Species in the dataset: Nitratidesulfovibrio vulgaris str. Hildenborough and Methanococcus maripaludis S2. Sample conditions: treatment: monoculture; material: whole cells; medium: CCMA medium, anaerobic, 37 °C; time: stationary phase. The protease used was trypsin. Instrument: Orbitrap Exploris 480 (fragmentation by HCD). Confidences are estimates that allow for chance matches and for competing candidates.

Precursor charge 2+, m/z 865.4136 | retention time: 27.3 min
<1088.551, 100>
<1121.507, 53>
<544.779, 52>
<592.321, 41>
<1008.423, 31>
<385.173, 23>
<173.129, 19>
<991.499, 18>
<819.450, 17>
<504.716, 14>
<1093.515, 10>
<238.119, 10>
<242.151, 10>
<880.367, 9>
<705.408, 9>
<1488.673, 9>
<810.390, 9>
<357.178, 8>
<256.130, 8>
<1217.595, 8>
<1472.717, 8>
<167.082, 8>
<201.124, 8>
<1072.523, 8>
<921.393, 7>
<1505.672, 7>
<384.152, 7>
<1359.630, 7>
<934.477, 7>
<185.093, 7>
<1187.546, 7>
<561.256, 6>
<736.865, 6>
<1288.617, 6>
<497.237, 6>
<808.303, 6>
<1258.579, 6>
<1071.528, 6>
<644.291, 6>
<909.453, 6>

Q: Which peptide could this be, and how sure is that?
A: LQETADYVMSTGGMVK
Conf.: almost certain, 99%
Lower-ranked matches: -

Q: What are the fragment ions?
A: 242.151 b2, 592.321 y6, 810.390 y8, 909.453 y9, 1072.523 y10, 1187.546 y11, 1258.579 y12, 1359.630 y13, 1488.673 y14
Probable co-eluting peptide: TVEM(ox)HHEQLPSAEPGDNIGFNVR (3+), giving 201.124 b2, 705.408 y6, 819.450 y7, 880.367 b7, 934.477 y8, 991.499 y9, 1008.423 b8, 1088.551 y10, 1121.507 b9, 1217.595 y11, 1472.717 y14, 1505.672 b13